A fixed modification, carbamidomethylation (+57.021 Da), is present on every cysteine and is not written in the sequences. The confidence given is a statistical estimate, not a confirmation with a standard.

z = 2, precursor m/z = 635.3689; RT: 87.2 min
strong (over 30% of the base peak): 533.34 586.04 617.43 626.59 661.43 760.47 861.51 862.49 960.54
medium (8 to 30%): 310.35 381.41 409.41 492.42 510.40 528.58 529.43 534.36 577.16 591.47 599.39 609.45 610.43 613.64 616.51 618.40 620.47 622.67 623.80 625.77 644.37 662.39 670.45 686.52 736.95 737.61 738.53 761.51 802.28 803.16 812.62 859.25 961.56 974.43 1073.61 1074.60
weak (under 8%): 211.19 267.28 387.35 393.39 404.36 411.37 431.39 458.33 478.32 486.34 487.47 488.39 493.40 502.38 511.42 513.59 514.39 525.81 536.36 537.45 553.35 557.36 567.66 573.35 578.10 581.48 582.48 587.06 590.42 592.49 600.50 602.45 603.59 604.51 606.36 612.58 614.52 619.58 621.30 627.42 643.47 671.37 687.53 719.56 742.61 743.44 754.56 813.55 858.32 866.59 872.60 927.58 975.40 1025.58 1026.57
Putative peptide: VPLVTVQPFNR (very strong, 99%)
Monoisotopic mass: 1268.7241 Da
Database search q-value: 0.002
Peak assignments:
  310.35 b3
  409.41 b4
  492.42 b5-H2O
  493.40 b5-H2O iso1
  510.40 b5
  511.42 b5 iso1
  533.34 y4
  534.36 y4 iso1
  581.48 a6
  586.04 y10²⁺
  591.47 b6-H2O
  592.49 b6-H2O iso1
  609.45 b6
  610.43 b6 iso1
  626.59 precursor-H2O²⁺
  644.37 y5-NH3
  661.43 y5
  662.39 y5 iso1
  719.56 b7-H2O
  737.61 b7
  738.53 b7 iso1
  760.47 y6
  761.51 y6 iso1
  861.51 y7
  862.49 y7 iso1
  960.54 y8
  961.56 y8 iso1
  1073.61 y9
  1074.60 y9 iso1

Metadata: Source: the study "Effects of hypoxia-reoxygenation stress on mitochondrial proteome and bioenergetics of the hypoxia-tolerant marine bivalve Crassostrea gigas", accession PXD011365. This sample is of Magallana gigas origin. Experimental condition: material: gill mitochondria; extract: phosphoprotein-enriched mitochondrial proteins. For digestion, trypsin was used. Fragmented using CID. Expect fragment mass errors of up to 0.5 m/z.